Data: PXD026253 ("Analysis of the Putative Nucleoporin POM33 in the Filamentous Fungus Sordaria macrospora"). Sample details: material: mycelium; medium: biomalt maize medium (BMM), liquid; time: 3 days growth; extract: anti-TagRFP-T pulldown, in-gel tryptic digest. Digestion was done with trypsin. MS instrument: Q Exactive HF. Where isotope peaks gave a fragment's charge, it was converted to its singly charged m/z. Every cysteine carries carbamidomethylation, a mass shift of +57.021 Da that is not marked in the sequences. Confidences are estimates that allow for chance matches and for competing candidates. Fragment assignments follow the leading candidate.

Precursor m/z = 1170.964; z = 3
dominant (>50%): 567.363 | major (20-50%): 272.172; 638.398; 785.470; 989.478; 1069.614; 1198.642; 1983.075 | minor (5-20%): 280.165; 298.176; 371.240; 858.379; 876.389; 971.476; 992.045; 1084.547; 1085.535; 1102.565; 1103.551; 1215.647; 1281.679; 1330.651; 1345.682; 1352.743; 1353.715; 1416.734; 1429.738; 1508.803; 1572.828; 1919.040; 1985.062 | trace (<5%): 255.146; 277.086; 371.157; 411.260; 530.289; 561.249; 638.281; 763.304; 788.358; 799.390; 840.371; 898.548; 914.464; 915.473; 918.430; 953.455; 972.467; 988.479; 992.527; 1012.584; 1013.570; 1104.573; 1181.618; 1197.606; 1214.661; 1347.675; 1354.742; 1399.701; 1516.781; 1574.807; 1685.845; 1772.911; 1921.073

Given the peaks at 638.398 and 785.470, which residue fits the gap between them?
The interval measures 147.072 and matches phenylalanine (F), residue mass 147.068.

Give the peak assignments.
272.172 y2 +PR
371.240 y3 +V
567.363 y5 +PV
638.398 y6 +A
785.470 y7 +F
898.548 y8 +I
1012.584 y9 +N
1069.614 y10 +G
1198.642 y11 +E
1345.682 y12 +M[+15.9949]
1416.734 y13 +A
1572.828 y15 +GV
1772.911 y17 +SL
1983.075 y19 +PL
992.045 y19^2
561.249 b6
763.304 b8 +SD
876.389 b9 +L
989.478 b10 +L
1102.565 b11 +L
1215.647 b12 +L
1330.651 b13 +D
1429.738 b14 +V
255.146 y2-NH3
1181.618 y11-NH3
1281.679 y12-CH4SO
1352.743 y13-CH4SO
1399.701 y13-NH3
1508.803 y15-CH4SO
858.379 b9-H2O
971.476 b10-H2O
1084.547 b11-H2O
1921.073 b19-H2O
277.086 M[+15.9949]E internal
280.165 PLS-H2O internal
298.176 PLS internal
411.260 PLSL internal
972.467 b10-H2O isotope
1085.535 b11-H2O isotope
1103.551 b11 isotope
1104.573 b11 2nd isotope

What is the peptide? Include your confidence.
#1 ATSAETSDLLLLDVVPLSLGVAM[+15.9949]EGNIFAPVVPR, 99%